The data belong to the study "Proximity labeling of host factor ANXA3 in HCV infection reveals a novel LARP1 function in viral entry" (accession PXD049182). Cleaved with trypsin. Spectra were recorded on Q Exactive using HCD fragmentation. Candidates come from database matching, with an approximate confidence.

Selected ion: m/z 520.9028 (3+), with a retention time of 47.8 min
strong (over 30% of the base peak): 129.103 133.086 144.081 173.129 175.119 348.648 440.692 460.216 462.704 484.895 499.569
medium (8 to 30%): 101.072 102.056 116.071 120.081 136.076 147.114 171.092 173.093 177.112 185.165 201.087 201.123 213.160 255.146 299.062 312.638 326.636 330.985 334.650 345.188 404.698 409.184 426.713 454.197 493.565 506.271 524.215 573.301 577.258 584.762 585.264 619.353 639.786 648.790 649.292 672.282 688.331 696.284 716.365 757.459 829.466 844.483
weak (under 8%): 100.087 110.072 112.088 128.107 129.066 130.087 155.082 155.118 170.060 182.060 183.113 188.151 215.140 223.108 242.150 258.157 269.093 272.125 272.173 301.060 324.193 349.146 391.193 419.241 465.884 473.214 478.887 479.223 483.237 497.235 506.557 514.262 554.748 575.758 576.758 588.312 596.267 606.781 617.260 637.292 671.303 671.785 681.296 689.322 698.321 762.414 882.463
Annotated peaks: y1 = 175.119 | y3 = 409.184 | y4 = 524.215 | y5 = 637.292 | y11 3+ = 454.197 | b2 = 201.123 | b6 = 696.284 | y2-CH4SO = 258.157 | y3-CH4SO = 345.188 | y4-CH4SO = 460.216 | y5-CH4SO = 573.301 | y11-H2O 2+ = 671.785 | y11-NH3 2+ = 672.282 | b2-H2O = 183.113 | a2 = 173.129 | p-CH4SO 3+ = 499.569 | imm(Q) = 101.072 | imm(R-NH3) = 112.088
Proposed sequence: TVQSLEIDLDSM(ox)R plus a calcium ion in place of two protons (+37.947 Da), site not determined - 60%